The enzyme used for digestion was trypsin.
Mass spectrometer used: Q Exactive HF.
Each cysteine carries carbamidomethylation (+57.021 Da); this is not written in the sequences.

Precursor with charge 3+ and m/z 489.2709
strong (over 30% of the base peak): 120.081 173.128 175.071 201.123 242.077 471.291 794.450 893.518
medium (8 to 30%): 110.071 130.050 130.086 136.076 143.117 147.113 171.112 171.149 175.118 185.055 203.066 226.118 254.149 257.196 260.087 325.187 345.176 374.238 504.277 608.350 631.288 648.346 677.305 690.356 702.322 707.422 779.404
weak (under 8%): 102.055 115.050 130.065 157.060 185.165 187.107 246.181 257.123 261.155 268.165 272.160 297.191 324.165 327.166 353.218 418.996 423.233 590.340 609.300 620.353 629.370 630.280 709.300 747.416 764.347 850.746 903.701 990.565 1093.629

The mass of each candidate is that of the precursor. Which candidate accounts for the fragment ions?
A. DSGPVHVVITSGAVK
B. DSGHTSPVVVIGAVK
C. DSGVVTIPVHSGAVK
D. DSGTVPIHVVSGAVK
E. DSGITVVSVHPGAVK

E, which is DSGITVVSVHPGAVK.

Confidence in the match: almost certain
Matched peaks: 110.071 is imm(H), 130.086 is y1-NH3, 143.117 is internal GI-CO, 147.113 is y1, 171.112 is internal GI, 173.128 is internal TV-CO, 175.071 is a2, 185.055 is b2-H2O, 187.107 is internal VS, 201.123 is internal TV, 203.066 is b2, 226.118 is internal PGA, 242.077 is b3-H2O, 246.181 is y2, 254.149 is internal GIT-H2O, 260.087 is b3, 272.160 is internal GIT, 324.165 is internal SVH, 325.187 is internal PGAV, 374.238 is y4, 423.233 is internal VSVH, 471.291 is y5, 608.350 is y6, 707.422 is y7, 794.450 is y8, 893.518 is y9, 1093.629 is y11